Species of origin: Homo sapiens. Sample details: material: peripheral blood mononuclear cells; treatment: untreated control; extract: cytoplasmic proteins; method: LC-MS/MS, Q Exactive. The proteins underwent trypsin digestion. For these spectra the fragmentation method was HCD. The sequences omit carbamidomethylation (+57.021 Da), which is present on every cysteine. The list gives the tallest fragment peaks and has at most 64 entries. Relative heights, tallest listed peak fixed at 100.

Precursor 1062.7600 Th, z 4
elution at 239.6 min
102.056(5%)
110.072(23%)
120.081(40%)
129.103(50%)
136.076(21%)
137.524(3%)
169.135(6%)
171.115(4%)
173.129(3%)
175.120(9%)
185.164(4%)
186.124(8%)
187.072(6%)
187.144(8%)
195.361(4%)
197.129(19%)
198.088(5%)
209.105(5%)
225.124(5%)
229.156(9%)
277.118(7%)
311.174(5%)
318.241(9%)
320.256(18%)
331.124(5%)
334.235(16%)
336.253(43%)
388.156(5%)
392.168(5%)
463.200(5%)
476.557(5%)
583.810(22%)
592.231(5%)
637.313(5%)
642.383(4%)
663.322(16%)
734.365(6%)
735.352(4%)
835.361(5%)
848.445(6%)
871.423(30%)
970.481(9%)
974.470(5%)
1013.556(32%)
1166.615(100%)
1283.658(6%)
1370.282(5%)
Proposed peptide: LTNTYCLVAIGGSEN[Deamidated]FYSVFEGELSDTIPVVHASIAGCR [0.40]; else LTN[Deamidated]TYCLVAIGGSENFYSVFEGELSDTIPVVHASIAGCR [0.10]; else LTNTYCLVAIGGSENFYSVFEGELSDTIPVVHASIAGCR as its M+1 isotope [0.05]
Observed mass: 4247.011 Da
Interpreted peaks for the first candidate: 102.056 Imm-E, 110.072 Imm-H, 120.081 Imm-F, 136.076 Imm-Y, 175.120 y1, 187.072 internal EG, 187.144 a2, 197.129 b2-18, 209.105 internal HA, 277.118 internal FE, 311.174 b3-18, 331.124 internal GGSE, 392.168 y3, 463.200 y4, 583.810 y11(2+), 663.322 y6, 734.365 y7, 848.445 y16(2+), 871.423 y8, 970.481 y9, 1166.615 y11